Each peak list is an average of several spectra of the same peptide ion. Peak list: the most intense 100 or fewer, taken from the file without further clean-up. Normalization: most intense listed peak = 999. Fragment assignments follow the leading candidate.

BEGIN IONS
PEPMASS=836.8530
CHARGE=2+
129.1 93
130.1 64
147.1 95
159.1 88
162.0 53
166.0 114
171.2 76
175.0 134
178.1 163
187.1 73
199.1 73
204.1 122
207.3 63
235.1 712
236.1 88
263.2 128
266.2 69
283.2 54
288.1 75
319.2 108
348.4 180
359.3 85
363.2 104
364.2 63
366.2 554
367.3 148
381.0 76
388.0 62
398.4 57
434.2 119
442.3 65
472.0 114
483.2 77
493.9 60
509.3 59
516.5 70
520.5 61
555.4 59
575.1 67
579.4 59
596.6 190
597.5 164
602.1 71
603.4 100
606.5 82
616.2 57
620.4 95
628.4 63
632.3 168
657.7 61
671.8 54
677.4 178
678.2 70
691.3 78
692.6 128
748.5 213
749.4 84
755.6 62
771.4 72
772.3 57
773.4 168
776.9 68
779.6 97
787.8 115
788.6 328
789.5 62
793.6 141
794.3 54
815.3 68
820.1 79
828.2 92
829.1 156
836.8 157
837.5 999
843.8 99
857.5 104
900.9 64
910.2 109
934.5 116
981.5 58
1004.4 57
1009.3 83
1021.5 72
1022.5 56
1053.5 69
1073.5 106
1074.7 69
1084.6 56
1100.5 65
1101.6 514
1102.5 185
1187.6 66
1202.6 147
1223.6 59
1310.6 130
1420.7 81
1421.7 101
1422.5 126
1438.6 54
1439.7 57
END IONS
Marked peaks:
ion	m/z
y1 +K	147.1
y2 +G	204.1
y3 +D	319.2
y4 +D	434.2
y5 +W	620.4
y6 +G	677.4
y7 +A	748.5
y8 +W	934.5
y9 +S	1021.5
y11 +SD	1223.6
y12 +S	1310.6
y13 +Q	1438.6
y14²⁺ +H	788.6
b2 +PH	235.1
b3 +Q	363.2
b10	1053.5
y1-H2O	129.1
y2-NH3	187.1
y9-NH3	1004.4
a2	207.3
a5	509.3
y11-H2O²⁺ or y5-NH3	603.4
precursor-H2O²⁺	828.2
immonium W	159.1
y6 isotope	678.2
y7 isotope	749.4
y9 isotope	1022.5
y13 isotope	1439.7
Proposed peptide: PHQSSDSWAGWDDGK 99%
Modifications: none | Bonds covered: 13 of 14 | Order taken from the database: S5-D6

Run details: Sample organism: Zea mays. The experiment used HCD for fragmentation. Fragment m/z values are accurate only to about 0.5.